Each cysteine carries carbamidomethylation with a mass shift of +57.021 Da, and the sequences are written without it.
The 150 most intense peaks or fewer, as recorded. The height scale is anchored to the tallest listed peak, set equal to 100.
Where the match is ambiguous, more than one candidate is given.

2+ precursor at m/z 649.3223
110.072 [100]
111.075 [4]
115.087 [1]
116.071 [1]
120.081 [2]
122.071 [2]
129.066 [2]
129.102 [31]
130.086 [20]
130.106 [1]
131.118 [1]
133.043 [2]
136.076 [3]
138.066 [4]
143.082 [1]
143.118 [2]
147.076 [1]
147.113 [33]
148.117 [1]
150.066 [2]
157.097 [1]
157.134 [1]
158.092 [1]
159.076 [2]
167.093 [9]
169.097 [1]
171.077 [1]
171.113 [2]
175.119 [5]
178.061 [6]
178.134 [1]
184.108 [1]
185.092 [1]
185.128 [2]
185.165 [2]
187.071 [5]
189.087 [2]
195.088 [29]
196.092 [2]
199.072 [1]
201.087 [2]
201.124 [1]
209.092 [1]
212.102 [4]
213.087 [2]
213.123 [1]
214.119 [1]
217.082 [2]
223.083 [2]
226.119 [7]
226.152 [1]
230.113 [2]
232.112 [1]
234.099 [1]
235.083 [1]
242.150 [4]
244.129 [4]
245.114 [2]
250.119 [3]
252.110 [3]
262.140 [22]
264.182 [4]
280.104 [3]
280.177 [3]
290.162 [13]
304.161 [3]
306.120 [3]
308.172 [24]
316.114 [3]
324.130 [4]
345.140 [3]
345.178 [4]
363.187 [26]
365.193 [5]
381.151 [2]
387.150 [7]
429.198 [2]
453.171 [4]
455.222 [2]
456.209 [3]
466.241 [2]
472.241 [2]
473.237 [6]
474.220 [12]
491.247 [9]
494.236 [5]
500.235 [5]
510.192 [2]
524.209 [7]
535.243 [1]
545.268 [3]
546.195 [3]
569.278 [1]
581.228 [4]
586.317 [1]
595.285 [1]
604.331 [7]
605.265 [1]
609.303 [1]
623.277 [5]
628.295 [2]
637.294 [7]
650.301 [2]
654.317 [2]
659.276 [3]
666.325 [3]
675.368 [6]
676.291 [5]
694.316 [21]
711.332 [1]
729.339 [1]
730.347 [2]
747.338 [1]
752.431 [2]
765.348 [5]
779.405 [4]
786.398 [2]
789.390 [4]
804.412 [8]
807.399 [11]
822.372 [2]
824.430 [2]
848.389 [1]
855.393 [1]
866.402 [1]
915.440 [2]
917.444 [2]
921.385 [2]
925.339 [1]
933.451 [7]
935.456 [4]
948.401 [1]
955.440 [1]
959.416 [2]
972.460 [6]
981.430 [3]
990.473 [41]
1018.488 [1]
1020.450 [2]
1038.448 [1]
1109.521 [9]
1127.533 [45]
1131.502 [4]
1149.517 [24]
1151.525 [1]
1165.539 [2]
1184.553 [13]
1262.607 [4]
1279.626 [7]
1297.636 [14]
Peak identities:
y1	147.113
y2	262.140
y3	363.187
y4	491.247
y5	604.331
y6	675.368
y7	804.412
y8	933.451
y9	990.473
y10	1127.533
y11	1184.553
b2	171.113
b3	308.172
b4	365.193
b5	494.236
b6	623.277
b7	694.316
b8	807.399
b9	935.456
b11	1151.525
y1-H2O	129.102
y1-NH3	130.086
y2-H2O	244.129
y2-NH3	245.114
y3-H2O	345.178
y4-H2O	473.237
y4-NH3	474.220
y5-H2O	586.317
y7-H2O	786.398
y8-H2O	915.440
y9-H2O	972.460
y10-H2O	1109.521
b3-H2O	290.162
b6-H2O	605.265
b8-H2O	789.390
b9-H2O	917.444
b10-H2O	1018.488
a2	143.118
a3	280.177
a5	466.241
a6	595.285
a7	666.325
a8	779.405
p	1297.636
AL-CO internal	157.134
GE-CO internal	159.076
GH-CO internal	167.093
AL internal	185.128
GE internal	187.071
TD-CO internal	189.087
GH internal	195.088
TD-H2O internal	199.072
EA internal	201.087
QT-H2O internal	212.102
TD internal	217.082
QT internal	230.113
LQ internal	242.150
GHG internal	252.110
HGE-H2O internal	306.120
GEE internal	316.114
HGE internal	324.130
QTD internal	345.140
GHGE internal	381.151
GEEA internal	387.150
HGEE internal	453.171
immonium H	110.072
immonium H 13C	111.075
y1-H2O 13C	130.106
y1 13C	148.117
GH internal 13C	196.092
Candidates:
  LGHGEEALQTDK [0.99]
Mods: none
Chemical formula: C54H88N16O21
Calculated mass: 1296.6310 Da
Error: -0.7 ppm
Backbone bonds with an ion: 11 of 11
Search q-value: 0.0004
Measured neutral mass: 1296.630 Da
Order not fixed by the main ion series: none

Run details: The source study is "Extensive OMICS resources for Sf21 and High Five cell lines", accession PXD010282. The study's record names Spodoptera frugiperda and Trichoplusia ni. Conditions of this sample: strain: Sf21; material: cells; extract: tryptic peptides, high pH reversed-phase prefractionated; method: MaxQuant Andromeda peak list, HCD FTMS. The sample was digested using trypsin. The peak lists were processed by MaxQuant, which moves fragments of known charge to their 1+ m/z.